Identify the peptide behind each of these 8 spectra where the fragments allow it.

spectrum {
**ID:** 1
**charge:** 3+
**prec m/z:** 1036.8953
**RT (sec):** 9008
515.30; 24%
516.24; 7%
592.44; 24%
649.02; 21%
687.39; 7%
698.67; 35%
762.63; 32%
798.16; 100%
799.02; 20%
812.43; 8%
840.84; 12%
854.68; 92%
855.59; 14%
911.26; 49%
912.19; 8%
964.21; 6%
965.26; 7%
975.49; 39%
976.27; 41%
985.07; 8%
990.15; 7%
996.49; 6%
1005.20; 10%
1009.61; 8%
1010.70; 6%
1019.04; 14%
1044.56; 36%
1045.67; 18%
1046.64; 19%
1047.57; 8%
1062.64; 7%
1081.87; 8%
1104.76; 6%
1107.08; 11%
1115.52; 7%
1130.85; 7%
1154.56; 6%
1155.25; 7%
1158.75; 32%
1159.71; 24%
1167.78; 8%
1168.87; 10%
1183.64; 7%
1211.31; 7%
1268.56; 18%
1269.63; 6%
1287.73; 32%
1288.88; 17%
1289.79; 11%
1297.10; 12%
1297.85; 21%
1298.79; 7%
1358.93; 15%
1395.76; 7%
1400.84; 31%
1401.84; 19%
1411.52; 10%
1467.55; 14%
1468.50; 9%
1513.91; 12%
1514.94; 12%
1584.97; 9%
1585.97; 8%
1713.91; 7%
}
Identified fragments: b3 at 515.30; b9++ at 592.44; b10++ at 649.02; y6 at 687.39; b11++ at 698.67; b12++ at 762.63; b13++ at 798.16; b6 at 812.43; b14++ at 854.68; b15++ at 911.26; b7 or b16++ at 975.49; y9 at 1044.56; y9 13C at 1045.67; b8 at 1046.64; b8 13C at 1047.57; b19++ at 1154.56; y10 at 1158.75; y10 13C at 1159.71; b9 at 1183.64; b20++ at 1211.31; b21++ at 1268.56; y11 at 1287.73; y11 13C at 1288.88; b22++ or y23++ at 1297.10; b11 at 1395.76; y12 at 1400.84; y12 13C at 1401.84; b25++ at 1467.55; y13 at 1513.91; y13 13C at 1514.94; y14 at 1584.97; y14 13C at 1585.97
Suggested sequence: [TMT6plex]-LGDPAEYAHLVQAIIENPFLNGEVIR with an M+1 precursor 0.50; alternatively [TMT6plex]-LGDPAEYAHLVQ[Deamidated]AIIENPFLNGEVIR 0.30
Deamidation and a 13C precursor both add about 1 Da.

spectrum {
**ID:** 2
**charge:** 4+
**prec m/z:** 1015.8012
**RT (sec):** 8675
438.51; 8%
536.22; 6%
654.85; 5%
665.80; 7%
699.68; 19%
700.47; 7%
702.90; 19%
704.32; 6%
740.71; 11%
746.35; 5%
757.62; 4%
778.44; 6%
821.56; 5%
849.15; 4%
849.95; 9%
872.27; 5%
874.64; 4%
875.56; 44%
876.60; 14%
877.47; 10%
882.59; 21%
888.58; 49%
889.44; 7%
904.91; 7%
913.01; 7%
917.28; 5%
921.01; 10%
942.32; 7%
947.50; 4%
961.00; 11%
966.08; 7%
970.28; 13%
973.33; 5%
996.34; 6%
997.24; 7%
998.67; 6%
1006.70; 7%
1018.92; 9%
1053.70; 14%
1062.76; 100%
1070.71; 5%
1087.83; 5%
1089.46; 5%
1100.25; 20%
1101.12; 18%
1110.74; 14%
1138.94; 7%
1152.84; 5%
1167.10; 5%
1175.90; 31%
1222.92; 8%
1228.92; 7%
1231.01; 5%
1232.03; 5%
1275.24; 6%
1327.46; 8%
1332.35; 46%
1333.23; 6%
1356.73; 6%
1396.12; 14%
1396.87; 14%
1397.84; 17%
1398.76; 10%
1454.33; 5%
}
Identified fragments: y2 at 536.22; y9++ at 699.68; y4 at 778.44; y5 at 875.56; y5 13C at 876.60; b20+++ at 888.58; y13++ or b21+++ at 921.01; b22+++ at 970.28; y6 at 1006.70; b23+++ at 1018.92; b24+++ at 1062.76; b16++ at 1110.74; y18++ or b27+++ at 1175.90; b20++ at 1332.35; y9 at 1397.84; y9 13C at 1398.76; b22++ at 1454.33
Suggested sequence: [TMT6plex]-NHELSGLN[Deamidated]K[TMT6plex]EELAVLLLQSDPFFMPEIC[Carbamidomethyl]K[TMT6plex] 0.40; alternatively [TMT6plex]-N[Deamidated]HELSGLNK[TMT6plex]EELAVLLLQSDPFFMPEIC[Carbamidomethyl]K[TMT6plex] 0.30; alternatively [TMT6plex]-NHELSGLNK[TMT6plex]EELAVLLLQ[Deamidated]SDPFFMPEIC[Carbamidomethyl]K[TMT6plex] 0.10
Positional isomers that this scan does not fully resolve.

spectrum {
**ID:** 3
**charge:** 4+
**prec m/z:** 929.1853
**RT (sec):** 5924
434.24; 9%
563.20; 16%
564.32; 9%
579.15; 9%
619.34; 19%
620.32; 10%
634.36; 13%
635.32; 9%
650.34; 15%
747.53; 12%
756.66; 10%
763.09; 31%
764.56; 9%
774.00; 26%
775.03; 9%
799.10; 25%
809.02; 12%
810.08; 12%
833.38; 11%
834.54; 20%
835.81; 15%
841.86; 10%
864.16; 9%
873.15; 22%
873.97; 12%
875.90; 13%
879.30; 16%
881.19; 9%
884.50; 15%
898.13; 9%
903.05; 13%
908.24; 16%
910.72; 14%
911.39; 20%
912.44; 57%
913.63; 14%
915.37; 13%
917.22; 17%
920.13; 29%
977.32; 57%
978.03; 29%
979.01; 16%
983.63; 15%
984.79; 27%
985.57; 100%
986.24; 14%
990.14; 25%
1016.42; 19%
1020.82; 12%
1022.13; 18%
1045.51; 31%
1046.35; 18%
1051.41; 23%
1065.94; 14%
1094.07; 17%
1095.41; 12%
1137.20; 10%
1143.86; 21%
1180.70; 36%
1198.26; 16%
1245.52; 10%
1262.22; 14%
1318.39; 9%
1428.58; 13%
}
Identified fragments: no assignments
Suggested sequence: unidentified

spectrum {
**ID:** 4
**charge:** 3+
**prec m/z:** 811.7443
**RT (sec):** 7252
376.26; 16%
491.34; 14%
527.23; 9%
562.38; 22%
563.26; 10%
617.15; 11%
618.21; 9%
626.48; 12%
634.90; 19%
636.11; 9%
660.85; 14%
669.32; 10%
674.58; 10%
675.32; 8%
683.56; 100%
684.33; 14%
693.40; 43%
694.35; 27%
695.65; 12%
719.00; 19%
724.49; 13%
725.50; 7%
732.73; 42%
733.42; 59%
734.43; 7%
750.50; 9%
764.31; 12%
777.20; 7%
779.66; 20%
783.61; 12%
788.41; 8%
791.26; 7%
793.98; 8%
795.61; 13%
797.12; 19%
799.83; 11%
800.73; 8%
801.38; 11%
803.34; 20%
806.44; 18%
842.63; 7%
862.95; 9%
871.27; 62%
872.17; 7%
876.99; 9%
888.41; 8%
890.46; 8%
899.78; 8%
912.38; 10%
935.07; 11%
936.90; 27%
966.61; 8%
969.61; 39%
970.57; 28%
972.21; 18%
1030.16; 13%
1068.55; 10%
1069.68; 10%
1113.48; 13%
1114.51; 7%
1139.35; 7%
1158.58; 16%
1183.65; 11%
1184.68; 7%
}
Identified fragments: y1 at 376.26; y2 at 491.34; y3 at 562.38; y3 13C at 563.26; y9++ at 660.85; y4-H2O at 675.32; b9++ at 683.56; y4 at 693.40; b10++ at 732.73; y5-H2O at 788.41; y5 at 806.44; b12++ at 871.27; b5 at 912.38; b13++ at 936.90; y6 at 969.61; y6 13C at 970.57; b14++ at 972.21; y7 at 1068.55; b7 at 1113.48; b7 13C at 1114.51; y8 at 1183.65; y8 13C at 1184.68
Suggested sequence: [TMT6plex]-LEYNYNSHN[Deamidated]VYIMADK[TMT6plex] 0.70; alternatively [TMT6plex]-LEYN[Deamidated]YNSHNVYIMADK[TMT6plex] 0.15; alternatively [TMT6plex]-LEYNYN[Deamidated]SHNVYIMADK[TMT6plex] 0.10
Positional isomers that this scan does not fully resolve.

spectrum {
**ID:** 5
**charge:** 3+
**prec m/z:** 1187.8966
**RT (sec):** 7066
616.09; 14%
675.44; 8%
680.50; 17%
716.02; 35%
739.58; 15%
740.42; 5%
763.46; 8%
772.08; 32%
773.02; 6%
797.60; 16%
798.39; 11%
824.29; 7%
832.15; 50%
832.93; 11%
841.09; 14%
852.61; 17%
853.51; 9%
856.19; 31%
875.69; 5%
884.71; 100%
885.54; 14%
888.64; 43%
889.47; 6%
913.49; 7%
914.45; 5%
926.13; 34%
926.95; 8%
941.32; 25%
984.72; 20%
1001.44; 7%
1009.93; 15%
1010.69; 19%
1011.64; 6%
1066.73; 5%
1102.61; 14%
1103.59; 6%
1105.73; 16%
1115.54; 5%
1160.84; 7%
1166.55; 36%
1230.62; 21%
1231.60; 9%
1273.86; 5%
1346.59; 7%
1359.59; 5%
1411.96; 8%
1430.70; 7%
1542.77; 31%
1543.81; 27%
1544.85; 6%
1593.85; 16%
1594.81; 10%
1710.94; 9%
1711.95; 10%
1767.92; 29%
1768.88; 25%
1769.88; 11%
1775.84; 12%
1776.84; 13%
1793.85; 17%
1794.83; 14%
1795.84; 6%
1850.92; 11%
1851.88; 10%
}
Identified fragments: b9++ or y8++ at 616.09; b10++ at 680.50; b11++ at 716.02; y4 at 739.58; y4 13C at 740.42; y11++ at 772.08; b12++ at 797.60; b13++ at 841.09; y5 at 852.61; y5 13C at 853.51; y13++ at 856.19; y14-H2O++ at 875.69; y14++ at 884.71; b14-H2O++ at 888.64; b6 at 913.49; b6 13C at 914.45; b15++ at 926.13; y15++ at 941.32; y16++ at 984.72; b17++ at 1009.93; y7 at 1102.61; y7 13C at 1103.59; b8 at 1115.54; y8 or b9 at 1230.62; b22++ at 1273.86; b10 at 1359.59; b24++ at 1411.96; b11 at 1430.70; y11 at 1542.77; y11 13C at 1543.81; y13 at 1710.94; y13 13C at 1711.95; y14 at 1767.92; y14 13C at 1768.88; b14-H2O at 1775.84; b14-H2O 13C at 1776.84; b14 at 1793.85; b14 13C at 1794.83; b15 at 1850.92; b15 13C at 1851.88
Suggested sequence: [TMT6plex]-NSMHVDMADEAYSIGPAPSQQSYLSM[Oxidation]EK[TMT6plex] with an M+1 precursor 0.90
Theoretical neutral mass: 3559.6675 Da

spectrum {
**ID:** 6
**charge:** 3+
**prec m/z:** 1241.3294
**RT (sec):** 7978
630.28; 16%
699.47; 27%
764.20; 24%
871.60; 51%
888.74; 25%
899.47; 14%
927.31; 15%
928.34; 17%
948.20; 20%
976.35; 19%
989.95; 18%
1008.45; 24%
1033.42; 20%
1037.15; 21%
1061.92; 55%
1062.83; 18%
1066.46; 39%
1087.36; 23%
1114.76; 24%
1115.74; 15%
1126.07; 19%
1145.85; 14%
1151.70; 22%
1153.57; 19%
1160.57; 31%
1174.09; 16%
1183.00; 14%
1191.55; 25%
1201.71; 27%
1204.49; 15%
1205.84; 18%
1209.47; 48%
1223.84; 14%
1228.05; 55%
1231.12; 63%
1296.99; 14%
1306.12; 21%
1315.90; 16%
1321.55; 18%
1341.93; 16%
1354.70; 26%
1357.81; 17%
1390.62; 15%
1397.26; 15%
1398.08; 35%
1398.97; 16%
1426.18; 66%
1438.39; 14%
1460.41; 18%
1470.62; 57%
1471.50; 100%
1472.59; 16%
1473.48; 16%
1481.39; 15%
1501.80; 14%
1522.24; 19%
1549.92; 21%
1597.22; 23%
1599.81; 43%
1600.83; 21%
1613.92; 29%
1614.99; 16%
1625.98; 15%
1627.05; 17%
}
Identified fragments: y11++ at 764.20; b6 at 871.60; y14++ at 927.31; b7 at 928.34; b8-NH3 at 1008.45; y16++ at 1033.42; y17++ at 1061.92; y7 at 1114.76; y7 13C at 1115.74; y18++ at 1126.07; y29+++ at 1145.85; y19++ at 1183.00; b21++ at 1191.55; b11 at 1357.81; y23++ at 1397.26; y10 at 1398.08; y10 13C at 1398.97; y24++ at 1426.18; b12 at 1470.62; b13 at 1599.81; b13 13C at 1600.83; y12 at 1625.98; y12 13C at 1627.05
Suggested sequence: [TMT6plex]-GDINIEGPSMNIEGPDLNVEGPEGGLK[TMT6plex]GPK[TMT6plex] with an M+1 precursor 0.80

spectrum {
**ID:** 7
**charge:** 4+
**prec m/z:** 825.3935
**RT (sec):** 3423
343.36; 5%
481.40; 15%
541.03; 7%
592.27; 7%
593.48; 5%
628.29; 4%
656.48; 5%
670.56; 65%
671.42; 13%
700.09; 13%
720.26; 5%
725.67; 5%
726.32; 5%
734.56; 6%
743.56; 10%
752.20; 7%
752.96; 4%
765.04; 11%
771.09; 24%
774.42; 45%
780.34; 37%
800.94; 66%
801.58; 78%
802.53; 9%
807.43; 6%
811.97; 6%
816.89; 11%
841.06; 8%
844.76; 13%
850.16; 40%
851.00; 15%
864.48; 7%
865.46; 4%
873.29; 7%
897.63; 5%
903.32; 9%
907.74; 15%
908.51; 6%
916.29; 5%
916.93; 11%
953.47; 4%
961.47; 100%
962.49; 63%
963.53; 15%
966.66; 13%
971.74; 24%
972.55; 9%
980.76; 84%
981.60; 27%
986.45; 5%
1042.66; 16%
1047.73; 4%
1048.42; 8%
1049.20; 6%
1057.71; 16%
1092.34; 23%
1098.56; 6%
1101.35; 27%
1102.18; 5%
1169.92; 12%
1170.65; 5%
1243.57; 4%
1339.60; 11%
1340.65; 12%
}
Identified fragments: b1 at 343.36; y10++ at 481.40; y6 at 592.27; b12++ at 656.48; y14++ at 670.56; b13++ at 700.09; y7 at 720.26; b14++ at 743.56; b23+++ at 780.34; b15++ at 800.94; y8 at 807.43; b16++ at 844.76; y18++ at 850.16; y9 at 864.48; y9 13C at 865.46; b27+++ at 903.32; y19++ or b18-H2O++ at 907.74; b18++ at 916.93; y10 at 961.47; y10 13C at 962.49; b19-H2O++ at 971.74; b19++ at 980.76; b21++ at 1057.71; y11 at 1098.56; b23++ at 1169.92; y14 at 1339.60
Suggested sequence: [TMT6plex]-LVPRPGSGSSSGSSN[Deamidated]SGSQPGSHPGSQSGSGER 0.95
Theoretical neutral mass: 3297.5409 Da; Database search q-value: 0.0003

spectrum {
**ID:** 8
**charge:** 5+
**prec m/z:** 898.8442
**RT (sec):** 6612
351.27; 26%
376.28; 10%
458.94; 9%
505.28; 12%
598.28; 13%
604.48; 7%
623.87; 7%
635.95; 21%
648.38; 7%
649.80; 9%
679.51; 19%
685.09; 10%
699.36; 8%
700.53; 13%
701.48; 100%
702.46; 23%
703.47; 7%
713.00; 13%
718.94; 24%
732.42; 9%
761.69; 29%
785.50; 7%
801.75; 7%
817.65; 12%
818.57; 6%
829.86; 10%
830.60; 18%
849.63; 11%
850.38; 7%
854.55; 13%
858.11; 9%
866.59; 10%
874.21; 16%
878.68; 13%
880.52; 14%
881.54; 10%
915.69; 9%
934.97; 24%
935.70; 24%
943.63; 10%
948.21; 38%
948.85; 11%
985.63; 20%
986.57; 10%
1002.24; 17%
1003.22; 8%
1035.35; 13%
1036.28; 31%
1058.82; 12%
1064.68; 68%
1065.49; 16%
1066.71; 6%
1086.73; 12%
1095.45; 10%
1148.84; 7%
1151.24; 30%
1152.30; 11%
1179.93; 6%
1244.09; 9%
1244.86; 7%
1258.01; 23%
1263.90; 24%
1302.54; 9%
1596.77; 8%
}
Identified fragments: y4++ at 351.27; y1 at 376.28; b4++ at 458.94; y2 at 505.28; y3 at 604.48; b8++ at 635.95; b9++ at 679.51; y10++ at 700.53; y4 at 701.48; y4 13C at 702.46; b11++ at 785.50; y5 at 830.60; b13++ at 878.68; b14++ at 934.97; y6 at 943.63; b15++ at 985.63; y15++ at 1002.24; b16++ at 1036.28; b17++ at 1086.73; y17++ at 1095.45; b18++ at 1151.24; b19++ at 1179.93; b20++ at 1244.09
Suggested sequence: [TMT6plex]-EVTK[TMT6plex]GPAESPDEGITTTEGEGEC[Carbamidomethyl]EQTPEELEPVEK[TMT6plex] with an M+1 precursor 0.95
Theoretical neutral mass: 4488.1834 Da; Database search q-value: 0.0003

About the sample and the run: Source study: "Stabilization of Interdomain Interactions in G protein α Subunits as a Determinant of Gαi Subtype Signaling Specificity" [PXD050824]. Sample source (organism): Homo sapiens. The digestion used trypsin. The instrument was Orbitrap Fusion, and the fragmentation method was CID. The fragment scans are low resolution (about ±0.5 m/z).